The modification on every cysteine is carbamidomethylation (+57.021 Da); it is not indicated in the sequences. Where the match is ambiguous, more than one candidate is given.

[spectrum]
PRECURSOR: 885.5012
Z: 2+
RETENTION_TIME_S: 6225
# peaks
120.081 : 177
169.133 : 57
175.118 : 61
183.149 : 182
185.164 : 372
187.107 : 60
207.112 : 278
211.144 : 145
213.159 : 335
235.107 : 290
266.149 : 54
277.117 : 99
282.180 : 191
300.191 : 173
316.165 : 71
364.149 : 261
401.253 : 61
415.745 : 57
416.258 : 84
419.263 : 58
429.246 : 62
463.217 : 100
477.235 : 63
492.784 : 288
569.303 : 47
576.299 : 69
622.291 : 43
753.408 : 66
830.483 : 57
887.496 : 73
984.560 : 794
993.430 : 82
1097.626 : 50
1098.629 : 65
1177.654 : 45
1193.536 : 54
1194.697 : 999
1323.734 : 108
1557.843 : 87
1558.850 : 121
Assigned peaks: 175.118 = y1, 416.258 = y3, 830.483 = y7, 887.496 = y8, 984.560 = y9, 492.784 = y9++, 1097.626 = y10, 1194.697 = y11, 1323.734 = y12, 1557.843 = y14, 213.159 = b2, 300.191 = b3, 576.299 = b5, 1177.654 = y11-NH3, 282.180 = b3-H2O, 429.246 = b4-H2O, 185.164 = a2, 183.149 = internal PL-CO, 187.107 = internal VS, 207.112 = internal SF-CO, 211.144 = internal PL, 235.107 = internal SF, 277.117 = internal FE, 316.165 = internal PFA, 364.149 = internal SFE, 463.217 = internal VSFE, 569.303 = internal PGPFAV, 120.081 = F immonium, 1098.629 = y10 isotope, 1558.850 = y14 isotope
Interpretation: IVSFEPLPGPFAVLQR
Probability: 99%
Elemental formula: C85H132N20O21
Error: +0.1 ppm
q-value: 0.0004
Measured neutral mass: 1768.988 Da
Order not shown by the fragments: I1-V2, P10-V13, L14-Q15

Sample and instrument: FLAG immunoprecipitation from cell lysates; reduction with TCEP, alkylation with iodoacetamide, trypsin digestion 16 h at 37 °C, C18 cleanup; LC-MS/MS on Orbitrap, Proteome Discoverer results. The sample: organism: Mycobacterium smegmatis; material: cell lysate immunoprecipitate; treatment: anti-FLAG pull-down; time: 12 h growth. The peptides result from digestion with trypsin. Mass spectrometer orbitrap, fragmentation HCD.